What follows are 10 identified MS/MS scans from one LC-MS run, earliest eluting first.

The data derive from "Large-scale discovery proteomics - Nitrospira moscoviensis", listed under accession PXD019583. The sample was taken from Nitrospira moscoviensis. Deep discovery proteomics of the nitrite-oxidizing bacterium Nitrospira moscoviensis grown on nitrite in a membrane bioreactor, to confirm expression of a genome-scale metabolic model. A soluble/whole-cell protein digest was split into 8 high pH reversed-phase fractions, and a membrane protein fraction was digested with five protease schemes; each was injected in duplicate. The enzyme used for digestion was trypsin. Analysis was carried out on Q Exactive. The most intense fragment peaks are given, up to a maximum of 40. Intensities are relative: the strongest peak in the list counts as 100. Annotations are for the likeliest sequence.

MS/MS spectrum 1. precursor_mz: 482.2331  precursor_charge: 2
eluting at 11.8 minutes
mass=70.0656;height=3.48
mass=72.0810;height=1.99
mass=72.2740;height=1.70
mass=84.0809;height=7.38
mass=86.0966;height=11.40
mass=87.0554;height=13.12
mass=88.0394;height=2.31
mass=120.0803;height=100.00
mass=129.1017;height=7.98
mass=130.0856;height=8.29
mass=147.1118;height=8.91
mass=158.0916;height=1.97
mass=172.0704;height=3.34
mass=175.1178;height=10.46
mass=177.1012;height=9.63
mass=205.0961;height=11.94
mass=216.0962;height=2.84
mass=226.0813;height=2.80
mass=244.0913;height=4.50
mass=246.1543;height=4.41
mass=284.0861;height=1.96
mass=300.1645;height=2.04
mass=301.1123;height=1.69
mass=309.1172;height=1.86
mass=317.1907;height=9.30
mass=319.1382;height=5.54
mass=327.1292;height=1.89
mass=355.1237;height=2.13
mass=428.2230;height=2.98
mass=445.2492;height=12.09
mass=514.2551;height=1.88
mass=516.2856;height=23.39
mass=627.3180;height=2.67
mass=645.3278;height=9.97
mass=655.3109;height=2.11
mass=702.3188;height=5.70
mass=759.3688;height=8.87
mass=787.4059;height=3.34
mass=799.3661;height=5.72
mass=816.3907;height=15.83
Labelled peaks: immonium F 120.0803; y5 516.2856; y8 816.3907; immonium N 87.0554; y4 445.2492; b2 205.0961; y1 175.1178; y6 645.3278; a2 177.1012; y3 317.1907; y7 759.3688; y8-NH3 799.3661; b3 319.1382; internal-NE 244.0913; y2 246.1543; internal-GN 172.0704; y4-NH3 428.2230; internal-NE-CO 216.0962; internal-NE-H2O 226.0813; y6-H2O 627.3180; y3-NH3 300.1645; y1-NH3 158.0916; internal-GNE 301.1123
Top hit: FGNEAQAAR (0.99)
Elemental formula: C40H62N14O14 | Backbone bonds with an ion: 8 of 8 | Neutral mass: 962.452 Da | Residues whose order the peaks leave open: none

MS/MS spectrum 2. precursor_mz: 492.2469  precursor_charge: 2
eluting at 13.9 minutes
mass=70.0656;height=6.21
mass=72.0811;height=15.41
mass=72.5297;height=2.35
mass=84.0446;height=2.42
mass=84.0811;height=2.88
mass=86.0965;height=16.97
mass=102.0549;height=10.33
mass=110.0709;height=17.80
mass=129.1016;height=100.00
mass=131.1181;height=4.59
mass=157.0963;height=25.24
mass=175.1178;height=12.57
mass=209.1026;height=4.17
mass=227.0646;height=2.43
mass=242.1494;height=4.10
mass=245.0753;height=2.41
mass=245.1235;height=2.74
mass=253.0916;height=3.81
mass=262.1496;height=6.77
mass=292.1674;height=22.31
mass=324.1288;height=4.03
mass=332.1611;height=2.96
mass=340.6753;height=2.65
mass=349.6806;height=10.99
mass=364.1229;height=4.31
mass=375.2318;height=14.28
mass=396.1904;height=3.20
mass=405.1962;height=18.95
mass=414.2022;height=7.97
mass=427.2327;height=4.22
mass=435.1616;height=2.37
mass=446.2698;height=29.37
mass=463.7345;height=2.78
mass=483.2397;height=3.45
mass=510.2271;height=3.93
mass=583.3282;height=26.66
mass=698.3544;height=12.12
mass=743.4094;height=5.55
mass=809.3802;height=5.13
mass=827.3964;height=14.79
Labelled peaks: a2 129.1016; y4 446.2698; y5 583.3282; b2 157.0963; y5²⁺ 292.1674; immonium H 110.0709; immonium L/I 86.0965; immonium V 72.0811; y7 827.3964; y3 375.2318; y1 175.1178; y6 698.3544; y6²⁺ 349.6806; immonium E 102.0549; y7²⁺ 414.2022; y2 262.1496; b8 809.3802; internal-HA 209.1026; internal-DHA 324.1288; internal-DH 253.0916; precursor-H2O²⁺ 483.2397; y8²⁺ 463.7345; y2-NH3 245.1235; y6-H2O²⁺ 340.6753; internal-ED-H2O 227.0646; immonium E-H2O 84.0446; internal-ED 245.0753
Top hit: GVEDHALSR (0.99)
Elemental formula: C40H66N14O15 | Backbone bonds with an ion: 8 of 8 | Neutral mass: 982.479 Da | Residues whose order the peaks leave open: none

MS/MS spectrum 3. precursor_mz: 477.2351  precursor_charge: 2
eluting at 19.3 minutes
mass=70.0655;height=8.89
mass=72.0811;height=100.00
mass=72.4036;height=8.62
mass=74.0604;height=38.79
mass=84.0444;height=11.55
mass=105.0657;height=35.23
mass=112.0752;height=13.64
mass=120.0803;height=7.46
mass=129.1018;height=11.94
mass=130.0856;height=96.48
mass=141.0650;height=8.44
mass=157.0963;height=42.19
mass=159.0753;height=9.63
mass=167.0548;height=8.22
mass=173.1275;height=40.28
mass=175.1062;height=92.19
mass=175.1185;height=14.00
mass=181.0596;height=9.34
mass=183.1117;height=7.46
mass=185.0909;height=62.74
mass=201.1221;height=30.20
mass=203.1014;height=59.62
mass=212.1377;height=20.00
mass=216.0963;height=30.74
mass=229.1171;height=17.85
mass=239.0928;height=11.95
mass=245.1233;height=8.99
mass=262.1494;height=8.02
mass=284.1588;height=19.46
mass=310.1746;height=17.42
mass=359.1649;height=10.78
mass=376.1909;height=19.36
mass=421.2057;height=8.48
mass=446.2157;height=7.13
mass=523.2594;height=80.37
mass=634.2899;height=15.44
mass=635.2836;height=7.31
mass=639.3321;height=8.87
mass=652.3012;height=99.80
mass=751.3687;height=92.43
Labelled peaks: immonium V 72.0811; y5 652.3012; y6 751.3687; a2 175.1062; y4 523.2594; b2-H2O 185.0909; b2 203.1014; internal-TV-CO 173.1275; a1 74.0604; internal-TV 201.1221; b3-H2O 284.1588; y3 376.1909; internal-VE 229.1171; y5-H2O 634.2899; y1 175.1185; immonium E-H2O 84.0444; y3-NH3 359.1649; y2-NH3 245.1233; y2 262.1494; internal-TV-H2O 183.1117; immonium F 120.0803
Top hit: TTVEFNSR (0.99)
Elemental formula: C40H64N12O15 | Backbone bonds with an ion: 6 of 7 | Neutral mass: 952.456 Da | Residues whose order the peaks leave open: none

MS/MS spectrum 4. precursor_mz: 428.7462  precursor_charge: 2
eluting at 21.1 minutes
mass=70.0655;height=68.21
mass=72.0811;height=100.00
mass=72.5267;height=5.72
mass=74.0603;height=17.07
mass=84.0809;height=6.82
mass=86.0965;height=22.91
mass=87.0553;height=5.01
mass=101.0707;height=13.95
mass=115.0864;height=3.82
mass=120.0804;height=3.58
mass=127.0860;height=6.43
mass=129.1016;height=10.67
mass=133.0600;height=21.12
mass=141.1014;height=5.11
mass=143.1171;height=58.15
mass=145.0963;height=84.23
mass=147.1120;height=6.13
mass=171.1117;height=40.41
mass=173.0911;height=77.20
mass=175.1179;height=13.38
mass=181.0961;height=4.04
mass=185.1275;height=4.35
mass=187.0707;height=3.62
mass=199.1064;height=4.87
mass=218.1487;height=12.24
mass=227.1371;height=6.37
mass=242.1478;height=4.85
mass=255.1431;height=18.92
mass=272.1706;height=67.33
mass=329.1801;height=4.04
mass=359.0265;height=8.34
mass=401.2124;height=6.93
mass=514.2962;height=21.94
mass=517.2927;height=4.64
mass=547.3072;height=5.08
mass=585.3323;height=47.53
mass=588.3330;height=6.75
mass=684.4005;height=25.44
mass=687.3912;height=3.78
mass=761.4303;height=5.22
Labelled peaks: immonium V 72.0811; a2 145.0963; b2 173.0911; immonium P 70.0655; y2 272.1706; internal-AV-CO 143.1171; internal-AV 171.1117; y6 684.4005; immonium L/I 86.0965; y4 514.2962; y2-NH3 255.1431; a1 74.0603; y1 175.1179; y3 401.2124; internal-AVA 242.1478; internal-AL 185.1275
Top hit: TAVALEPR (0.99)
Elemental formula: C37H65N11O12 | Backbone bonds with an ion: 5 of 7 | Neutral mass: 855.478 Da | Residues whose order the peaks leave open: T1-A2, V3-A4

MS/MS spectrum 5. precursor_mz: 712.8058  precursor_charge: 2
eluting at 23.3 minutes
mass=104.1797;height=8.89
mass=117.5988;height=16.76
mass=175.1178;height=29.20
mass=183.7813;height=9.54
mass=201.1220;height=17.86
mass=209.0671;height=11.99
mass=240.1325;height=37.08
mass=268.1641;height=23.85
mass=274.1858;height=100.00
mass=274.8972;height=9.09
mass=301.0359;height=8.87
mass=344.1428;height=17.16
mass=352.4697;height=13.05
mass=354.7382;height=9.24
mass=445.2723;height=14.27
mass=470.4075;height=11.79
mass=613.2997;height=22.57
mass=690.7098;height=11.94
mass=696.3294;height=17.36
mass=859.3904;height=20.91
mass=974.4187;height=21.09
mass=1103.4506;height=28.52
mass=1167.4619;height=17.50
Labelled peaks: y2 274.1858; b3-H2O 240.1325; y1 175.1178; y5 613.2997; internal-TV 201.1220; y9 1167.4619; internal-VED 344.1428
Top hit: GTVEDYM(ox)SHDVR (0.90)
Elemental formula: C58H89N17O23S | Backbone bonds with an ion: 4 of 11 | Neutral mass: 1423.597 Da | Residues whose order the peaks leave open: G1-V3, E4-M7, S8-D10

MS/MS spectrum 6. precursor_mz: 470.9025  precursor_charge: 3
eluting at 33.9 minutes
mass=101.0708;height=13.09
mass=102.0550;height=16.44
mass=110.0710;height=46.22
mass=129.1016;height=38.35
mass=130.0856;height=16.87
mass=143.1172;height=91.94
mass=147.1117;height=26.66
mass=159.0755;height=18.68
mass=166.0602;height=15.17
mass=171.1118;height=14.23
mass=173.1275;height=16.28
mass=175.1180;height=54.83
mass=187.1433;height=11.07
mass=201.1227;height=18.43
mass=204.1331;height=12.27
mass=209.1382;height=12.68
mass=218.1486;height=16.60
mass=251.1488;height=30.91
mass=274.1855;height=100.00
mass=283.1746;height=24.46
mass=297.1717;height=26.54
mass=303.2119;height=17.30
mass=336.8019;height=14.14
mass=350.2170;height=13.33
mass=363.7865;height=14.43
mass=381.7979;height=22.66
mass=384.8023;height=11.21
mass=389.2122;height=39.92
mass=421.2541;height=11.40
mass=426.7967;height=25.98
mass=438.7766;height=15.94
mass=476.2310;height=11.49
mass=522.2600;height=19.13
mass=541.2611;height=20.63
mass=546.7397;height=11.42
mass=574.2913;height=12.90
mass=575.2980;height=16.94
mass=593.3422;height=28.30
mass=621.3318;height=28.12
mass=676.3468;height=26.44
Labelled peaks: y2 274.1855; a2 143.1172; y1 175.1180; immonium H 110.0710; y3 389.2122; b2 171.1118; internal-IHV 350.2170; immonium Q 101.0708; y5 574.2913; b4 421.2541
Top hit: GLIHVSDDGQDVR (0.99)
Elemental formula: C58H95N19O22 | Backbone bonds with an ion: 6 of 12 | Neutral mass: 1409.686 Da | Residues whose order the peaks leave open: G1-L2, I3-H4, V5-D8, G9-Q10

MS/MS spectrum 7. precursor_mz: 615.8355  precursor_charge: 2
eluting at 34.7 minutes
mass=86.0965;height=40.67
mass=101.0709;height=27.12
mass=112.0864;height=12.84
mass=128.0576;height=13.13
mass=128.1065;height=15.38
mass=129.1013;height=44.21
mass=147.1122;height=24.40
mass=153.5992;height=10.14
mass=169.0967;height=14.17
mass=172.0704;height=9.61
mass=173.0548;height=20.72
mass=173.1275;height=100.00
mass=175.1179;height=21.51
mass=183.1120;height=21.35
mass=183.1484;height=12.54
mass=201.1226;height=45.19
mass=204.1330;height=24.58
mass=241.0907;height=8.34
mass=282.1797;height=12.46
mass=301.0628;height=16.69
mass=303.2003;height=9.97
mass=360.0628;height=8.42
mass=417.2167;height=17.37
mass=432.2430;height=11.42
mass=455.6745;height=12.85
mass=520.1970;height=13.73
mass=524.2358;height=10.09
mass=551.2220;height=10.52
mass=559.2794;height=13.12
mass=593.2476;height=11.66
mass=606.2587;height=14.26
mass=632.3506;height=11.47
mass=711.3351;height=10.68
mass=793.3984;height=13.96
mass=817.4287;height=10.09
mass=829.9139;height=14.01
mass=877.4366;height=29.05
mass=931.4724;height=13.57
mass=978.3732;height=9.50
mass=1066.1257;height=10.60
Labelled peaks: a2 173.1275; b2 201.1226; y1-H2O 129.1013; immonium Q 101.0709; y2 204.1330; y1 147.1122; b2-H2O 183.1120; y9 931.4724; b3-H2O 282.1797; y6 632.3506; y4 432.2430; y8 817.4287; y3 303.2003
Top hit: VTVNGQTVEVGK (0.99)
Elemental formula: C52H91N15O19 | Backbone bonds with an ion: 8 of 11 | Neutral mass: 1229.656 Da | Residues whose order the peaks leave open: V1-T2, G5-Q6, T7-V8

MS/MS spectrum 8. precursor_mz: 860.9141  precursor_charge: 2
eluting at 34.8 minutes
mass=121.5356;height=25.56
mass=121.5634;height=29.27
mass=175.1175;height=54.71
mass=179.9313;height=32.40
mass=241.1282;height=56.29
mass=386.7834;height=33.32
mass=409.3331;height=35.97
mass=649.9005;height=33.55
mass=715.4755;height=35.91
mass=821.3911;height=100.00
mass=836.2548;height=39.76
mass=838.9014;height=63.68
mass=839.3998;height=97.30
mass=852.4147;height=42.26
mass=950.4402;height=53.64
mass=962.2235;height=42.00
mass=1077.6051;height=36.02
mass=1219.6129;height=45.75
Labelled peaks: y8 821.3911; b2-NH3 241.1282; y1 175.1175; y9 950.4402; y12 1219.6129; precursor-NH3²⁺ 852.4147
Top hit: TRDEGIVEGTTQGMAR (0.90)
Elemental formula: C68H117N23O27S | Backbone bonds with an ion: 4 of 15 | Neutral mass: 1719.814 Da | Residues whose order the peaks leave open: T1-E4, G5-V7, G9-A15

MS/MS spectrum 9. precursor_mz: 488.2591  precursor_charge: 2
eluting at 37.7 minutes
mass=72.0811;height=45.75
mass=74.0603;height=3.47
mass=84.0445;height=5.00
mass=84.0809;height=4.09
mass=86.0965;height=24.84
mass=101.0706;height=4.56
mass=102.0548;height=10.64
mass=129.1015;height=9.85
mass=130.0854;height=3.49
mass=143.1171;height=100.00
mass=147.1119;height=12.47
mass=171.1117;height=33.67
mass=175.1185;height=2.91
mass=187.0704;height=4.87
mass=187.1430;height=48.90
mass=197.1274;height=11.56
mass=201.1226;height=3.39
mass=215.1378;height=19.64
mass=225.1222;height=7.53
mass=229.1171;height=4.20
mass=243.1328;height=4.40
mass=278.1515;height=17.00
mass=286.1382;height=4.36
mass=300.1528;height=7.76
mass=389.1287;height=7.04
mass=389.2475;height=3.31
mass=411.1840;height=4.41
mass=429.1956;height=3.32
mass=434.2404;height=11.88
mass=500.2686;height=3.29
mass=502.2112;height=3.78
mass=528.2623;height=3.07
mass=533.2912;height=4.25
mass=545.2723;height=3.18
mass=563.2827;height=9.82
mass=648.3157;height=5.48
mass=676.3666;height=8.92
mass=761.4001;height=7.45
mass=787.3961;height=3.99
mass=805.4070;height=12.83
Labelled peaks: a2 143.1171; immonium V 72.0811; b2 171.1117; immonium L/I 86.0965; internal-EI-CO 215.1378; y2 278.1515; y7 805.4070; y1 147.1119; y4 434.2404; immonium E 102.0548; y1-H2O 129.1015; y5 563.2827; y6 676.3666; b3 300.1528; internal-EI-H2O 225.1222; immonium E-H2O 84.0445; internal-EG 187.0704; internal-EI 243.1328; internal-EGV 286.1382; internal-VE 229.1171; immonium K-NH3 84.0809; y7-H2O 787.3961; y1-NH3 130.0854; internal-VE-CO 201.1226; internal-EIEG 429.1956; y5-H2O 545.2723
Top hit: AVEIEGVMK (0.99)
Elemental formula: C42H74N10O14S | Backbone bonds with an ion: 6 of 8 | Neutral mass: 974.504 Da | Residues whose order the peaks leave open: A1-V2, G6-V7

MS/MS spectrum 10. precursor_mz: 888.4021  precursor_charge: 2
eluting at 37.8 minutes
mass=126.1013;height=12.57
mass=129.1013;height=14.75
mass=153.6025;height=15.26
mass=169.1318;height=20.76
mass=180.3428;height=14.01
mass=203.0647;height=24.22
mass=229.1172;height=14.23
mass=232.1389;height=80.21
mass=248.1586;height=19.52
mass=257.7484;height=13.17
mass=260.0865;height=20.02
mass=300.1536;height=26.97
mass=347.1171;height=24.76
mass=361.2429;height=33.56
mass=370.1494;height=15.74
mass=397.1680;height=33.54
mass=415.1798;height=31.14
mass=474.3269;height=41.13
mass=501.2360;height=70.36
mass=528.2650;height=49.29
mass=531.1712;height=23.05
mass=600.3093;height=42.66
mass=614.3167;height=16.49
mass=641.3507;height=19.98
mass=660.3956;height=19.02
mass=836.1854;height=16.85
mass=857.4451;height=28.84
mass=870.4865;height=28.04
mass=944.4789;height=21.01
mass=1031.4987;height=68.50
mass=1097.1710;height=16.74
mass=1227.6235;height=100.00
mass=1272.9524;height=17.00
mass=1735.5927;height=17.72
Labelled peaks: y13 1227.6235; y2 232.1389; y5 501.2360; y11 1031.4987; y6 600.3093; y9 857.4451; b4 347.1171; b2 203.0647; b6-H2O 531.1712; y10 944.4789; b3 260.0865; y13²⁺ 614.3167
Top hit: SDGSSDPVSSGTVVGPDGR (0.99)
Elemental formula: C70H114N22O32 | Backbone bonds with an ion: 10 of 18 | Neutral mass: 1774.790 Da | Residues whose order the peaks leave open: S1-D2, S5-D6, P7-V8, G11-V13, G15-D17, G18-R19